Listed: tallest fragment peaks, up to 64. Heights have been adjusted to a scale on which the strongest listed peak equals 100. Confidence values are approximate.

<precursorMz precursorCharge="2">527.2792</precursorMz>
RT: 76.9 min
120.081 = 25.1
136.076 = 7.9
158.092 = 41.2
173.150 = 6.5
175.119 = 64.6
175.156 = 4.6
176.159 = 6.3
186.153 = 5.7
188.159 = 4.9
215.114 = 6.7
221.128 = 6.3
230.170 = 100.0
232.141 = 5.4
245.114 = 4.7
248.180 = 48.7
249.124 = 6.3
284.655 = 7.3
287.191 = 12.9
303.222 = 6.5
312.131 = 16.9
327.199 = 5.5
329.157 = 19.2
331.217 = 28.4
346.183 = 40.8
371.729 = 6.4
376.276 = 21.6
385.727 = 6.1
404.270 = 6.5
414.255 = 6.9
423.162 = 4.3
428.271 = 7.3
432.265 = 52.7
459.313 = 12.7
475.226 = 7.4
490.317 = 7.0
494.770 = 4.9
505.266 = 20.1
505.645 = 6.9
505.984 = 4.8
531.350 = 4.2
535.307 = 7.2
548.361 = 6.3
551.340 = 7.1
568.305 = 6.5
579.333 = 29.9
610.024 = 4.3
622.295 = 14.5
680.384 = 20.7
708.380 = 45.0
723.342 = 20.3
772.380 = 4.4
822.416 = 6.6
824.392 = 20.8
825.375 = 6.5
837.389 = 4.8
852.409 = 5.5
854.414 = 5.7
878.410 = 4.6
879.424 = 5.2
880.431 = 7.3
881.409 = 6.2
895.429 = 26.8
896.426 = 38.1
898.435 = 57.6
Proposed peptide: (tmt)-TTFENGR, very high
Error: -1.4 ppm
Explained intensity: 55%
Bonds covered: 6 of 6
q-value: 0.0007
From protein: Apolipoprotein D (APOD, P05090)
Position in protein: 54-60
Taxon: Homo sapiens
Precursor neutral mass: 1052.544 Da
Specificity: one end was not made by the enzyme
Stretches of unproven order: none
Fragment matches: 230.170 cleaved tag | 175.119 y1 | 432.265 b2 | 708.380 b4 | 158.092 y1-NH3 | 346.183 y3 | 579.333 b3 | 331.217 b1 | 120.081 imm. F | 680.384 a4 | 723.342 y6 | 329.157 y3-NH3 | 622.295 y5 | 475.226 y4 | 551.340 a3 | 414.255 b2-H2O | 215.114 y2-NH3 | 822.416 b5 | 404.270 a2 | 303.222 a1 | 221.128 int. TF-CO | 249.124 int. TF | 232.141 y2

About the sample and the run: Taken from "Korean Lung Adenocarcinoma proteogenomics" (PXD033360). Sample from Homo sapiens. Sample conditions: material: lung tissue; clinical group: never-smoker lung adenocarcinoma without EGFR or ALK alteration; extract: tryptic peptides, high-pH reversed-phase fraction, global proteome; fraction: 5. Proteolysis: trypsin. Instrument: Q Exactive; fragmentation: HCD.